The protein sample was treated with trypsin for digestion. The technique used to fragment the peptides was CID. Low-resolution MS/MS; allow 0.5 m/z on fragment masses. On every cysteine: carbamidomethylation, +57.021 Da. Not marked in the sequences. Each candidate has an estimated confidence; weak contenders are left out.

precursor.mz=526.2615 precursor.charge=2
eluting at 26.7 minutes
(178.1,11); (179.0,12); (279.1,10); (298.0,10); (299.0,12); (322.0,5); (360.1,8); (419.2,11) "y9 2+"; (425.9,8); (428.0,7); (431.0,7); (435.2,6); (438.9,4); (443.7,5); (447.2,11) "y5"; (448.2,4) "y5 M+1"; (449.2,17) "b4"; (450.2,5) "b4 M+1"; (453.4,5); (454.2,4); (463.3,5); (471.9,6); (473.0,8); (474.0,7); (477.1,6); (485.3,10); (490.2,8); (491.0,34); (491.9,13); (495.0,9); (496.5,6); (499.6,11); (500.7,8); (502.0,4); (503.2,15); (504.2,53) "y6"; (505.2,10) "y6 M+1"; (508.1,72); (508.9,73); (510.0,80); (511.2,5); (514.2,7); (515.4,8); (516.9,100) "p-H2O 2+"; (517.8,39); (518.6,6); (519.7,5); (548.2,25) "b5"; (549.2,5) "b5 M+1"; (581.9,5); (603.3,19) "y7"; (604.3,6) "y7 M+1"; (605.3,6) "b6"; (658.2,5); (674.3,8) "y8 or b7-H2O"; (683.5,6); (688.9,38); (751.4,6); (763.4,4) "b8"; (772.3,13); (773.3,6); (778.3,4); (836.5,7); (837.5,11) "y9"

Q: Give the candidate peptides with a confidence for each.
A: VDYAVGSAGGR (very strong)

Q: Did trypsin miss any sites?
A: None.

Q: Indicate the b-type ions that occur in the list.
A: b4, b5, b6 and b8.